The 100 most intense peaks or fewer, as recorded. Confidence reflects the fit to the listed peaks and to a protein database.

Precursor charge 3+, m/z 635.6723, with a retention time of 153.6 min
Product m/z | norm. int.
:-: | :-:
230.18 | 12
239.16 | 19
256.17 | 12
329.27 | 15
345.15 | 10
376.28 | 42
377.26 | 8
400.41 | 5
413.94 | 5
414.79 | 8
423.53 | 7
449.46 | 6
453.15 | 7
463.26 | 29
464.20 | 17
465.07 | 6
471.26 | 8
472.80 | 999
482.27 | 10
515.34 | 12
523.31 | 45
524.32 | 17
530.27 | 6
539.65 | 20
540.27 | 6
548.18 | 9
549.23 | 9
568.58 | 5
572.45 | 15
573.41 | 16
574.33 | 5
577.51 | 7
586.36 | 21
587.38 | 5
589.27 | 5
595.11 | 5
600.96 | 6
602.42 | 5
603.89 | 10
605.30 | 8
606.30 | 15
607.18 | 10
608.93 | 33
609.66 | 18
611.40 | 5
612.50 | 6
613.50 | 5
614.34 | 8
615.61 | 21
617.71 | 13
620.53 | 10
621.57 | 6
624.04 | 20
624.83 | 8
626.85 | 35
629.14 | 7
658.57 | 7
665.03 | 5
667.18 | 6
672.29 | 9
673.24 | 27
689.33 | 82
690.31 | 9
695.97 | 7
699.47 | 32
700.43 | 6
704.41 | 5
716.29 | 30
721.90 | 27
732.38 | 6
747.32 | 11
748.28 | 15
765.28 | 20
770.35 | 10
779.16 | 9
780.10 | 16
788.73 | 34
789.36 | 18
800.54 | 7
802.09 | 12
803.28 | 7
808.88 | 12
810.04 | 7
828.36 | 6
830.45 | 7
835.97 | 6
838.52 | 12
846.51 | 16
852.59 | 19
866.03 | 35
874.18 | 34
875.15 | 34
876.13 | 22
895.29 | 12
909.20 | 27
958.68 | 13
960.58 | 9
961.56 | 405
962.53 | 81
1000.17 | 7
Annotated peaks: 463.26 [y3] | 689.33 [y5] | 472.80 [y7 2+] | 586.36 [b3] | 699.47 [b4] | 961.56 [b6] | 608.93 [b8 2+] | 721.90 [b10 2+] | 866.03 [b12 2+] | 587.38 [b3 M+1] | 690.31 [y5 M+1] | 700.43 [b4 M+1] | 962.53 [b6 M+1]
Match: [TMT6plex]-VWALFDVRPEC[Carbamidomethyl]QR, confident
Formula: C83[13C]4H134N23[15N]O22S
Theoretical neutral mass: 1903.9930 Da
Share of listed intensity explained: 62%
Cleavages seen: 6 of 12
Source protein: E3 ubiquitin-protein ligase UHRF2 (UHRF2, Q96PU4)
Species: Homo sapiens
Measured neutral mass: 1903.995 Da
Residues the ladder does not order: V1-A3, F5-D6, V7-R8, P9-E10, C11-Q12

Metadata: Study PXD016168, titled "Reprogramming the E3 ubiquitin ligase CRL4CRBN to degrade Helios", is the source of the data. The specimen is from Homo sapiens. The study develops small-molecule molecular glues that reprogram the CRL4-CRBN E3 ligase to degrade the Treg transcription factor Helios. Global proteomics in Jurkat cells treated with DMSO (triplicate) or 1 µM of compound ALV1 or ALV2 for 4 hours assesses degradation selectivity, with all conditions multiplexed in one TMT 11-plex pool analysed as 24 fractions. Sample conditions: run type: fraction series; strain: Jurkat; material: cells; health: T-cell acute lymphoblastic leukemia cell line; time: 4 hours; tmt channels: vehicle (DMSO) x3, ALV1 1 µM, ALV2 1 µM; fraction: 2. The digest was prepared with trypsin. Instrument: Orbitrap Fusion Lumos (fragmentation by CID). MS2 resolution: low (0.5 m/z tolerance).